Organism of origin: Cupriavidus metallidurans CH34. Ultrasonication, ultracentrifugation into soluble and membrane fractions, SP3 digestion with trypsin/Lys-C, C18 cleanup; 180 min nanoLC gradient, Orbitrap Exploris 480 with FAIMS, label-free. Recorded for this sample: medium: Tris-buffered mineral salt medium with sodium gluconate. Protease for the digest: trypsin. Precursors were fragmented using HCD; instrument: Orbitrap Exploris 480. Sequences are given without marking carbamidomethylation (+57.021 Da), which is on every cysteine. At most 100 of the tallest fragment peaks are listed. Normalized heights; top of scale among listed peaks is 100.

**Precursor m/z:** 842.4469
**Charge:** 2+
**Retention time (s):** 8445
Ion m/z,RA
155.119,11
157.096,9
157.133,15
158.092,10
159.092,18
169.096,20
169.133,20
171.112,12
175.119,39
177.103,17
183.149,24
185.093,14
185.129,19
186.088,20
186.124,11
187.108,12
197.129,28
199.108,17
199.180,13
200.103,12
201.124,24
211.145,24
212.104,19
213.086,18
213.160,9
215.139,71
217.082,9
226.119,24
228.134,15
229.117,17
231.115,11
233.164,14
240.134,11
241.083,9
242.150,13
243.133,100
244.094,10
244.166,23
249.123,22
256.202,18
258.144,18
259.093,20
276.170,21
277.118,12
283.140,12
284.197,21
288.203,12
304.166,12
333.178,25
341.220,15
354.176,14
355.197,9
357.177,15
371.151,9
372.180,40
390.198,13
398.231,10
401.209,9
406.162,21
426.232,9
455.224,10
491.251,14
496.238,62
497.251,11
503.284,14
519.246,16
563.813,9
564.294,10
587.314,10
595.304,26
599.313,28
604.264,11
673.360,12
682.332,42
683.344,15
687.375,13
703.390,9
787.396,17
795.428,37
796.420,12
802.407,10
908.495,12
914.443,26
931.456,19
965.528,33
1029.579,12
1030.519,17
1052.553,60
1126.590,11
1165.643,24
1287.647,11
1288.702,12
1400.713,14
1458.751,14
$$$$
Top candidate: LEEFLSGILSVYGEK, confident
Chemical formula: C78H122N16O25; Calculated mass: 1682.8767 Da; Error: +1.5 ppm; Matched intensity: 36%; Source protein: Cobalamin synthesis protein, P47K (Putative GTPase) (yjiA, Q1LS63); Position in protein: 285-299
Labelled peaks:
215.139,a2
243.133,b2
258.144,y2-H2O
284.197,internal GIL
333.178,y3
372.180,b3
390.198,internal EFL
406.162,internal EEF
491.251,a4
496.238,y4
519.246,b4
595.304,y5
682.332,y6
795.428,y7
908.495,y8
965.528,y9
1052.553,y10
1165.643,y11